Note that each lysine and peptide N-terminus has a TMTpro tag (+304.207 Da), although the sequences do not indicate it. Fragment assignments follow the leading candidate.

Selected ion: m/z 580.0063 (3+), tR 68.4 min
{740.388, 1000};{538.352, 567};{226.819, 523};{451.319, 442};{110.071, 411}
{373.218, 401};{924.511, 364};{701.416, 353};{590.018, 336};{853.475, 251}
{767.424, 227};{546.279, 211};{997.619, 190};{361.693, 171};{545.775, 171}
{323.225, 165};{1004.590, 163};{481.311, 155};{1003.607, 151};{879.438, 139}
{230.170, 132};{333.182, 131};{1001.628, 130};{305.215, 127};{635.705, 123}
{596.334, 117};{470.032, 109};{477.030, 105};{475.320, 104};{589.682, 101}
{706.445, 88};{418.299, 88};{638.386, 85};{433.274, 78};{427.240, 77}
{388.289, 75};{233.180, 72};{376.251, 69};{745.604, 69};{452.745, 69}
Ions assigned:
mz,ion
305.215,whole tag
376.251,b1
433.274,b2
451.319,y1
538.352,y2
596.334,b3
701.416,y3
740.388,b5
853.475,b6
924.511,b7
Putative peptide: AGYSGLALYSK
Reliability: confident, 99%
Modifications: only the fixed ones; Chemical formula: C68[13C]14H130N14[15N]4O22; Error: +0.7 ppm; Intensity explained: 40%; Bond coverage: 9 of 10; Source protein: Exodeoxyribonuclease (exoA, Q6MH85); Protein's organism: Bdellovibrio bacteriovorus; Precursor neutral mass: 1736.997 Da

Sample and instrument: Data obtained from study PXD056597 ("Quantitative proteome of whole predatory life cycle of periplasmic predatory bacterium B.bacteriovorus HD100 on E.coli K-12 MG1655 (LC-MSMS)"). Sample: Bdellovibrio bacteriovorus HD100. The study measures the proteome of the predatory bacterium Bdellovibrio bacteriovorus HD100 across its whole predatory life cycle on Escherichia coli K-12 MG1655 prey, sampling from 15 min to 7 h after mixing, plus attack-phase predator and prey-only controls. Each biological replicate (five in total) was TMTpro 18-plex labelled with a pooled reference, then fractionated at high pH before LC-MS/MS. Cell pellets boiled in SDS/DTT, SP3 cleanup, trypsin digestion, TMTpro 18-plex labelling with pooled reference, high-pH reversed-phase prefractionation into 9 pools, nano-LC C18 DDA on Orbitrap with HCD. Sample details: strain: HD100 and K-12 MG1655; material: cell pellet; genotype: wild type; medium: Ca/HEPES buffer. Enzymatic digestion was performed using trypsin. Note that the instrument was Orbitrap Fusion Lumos.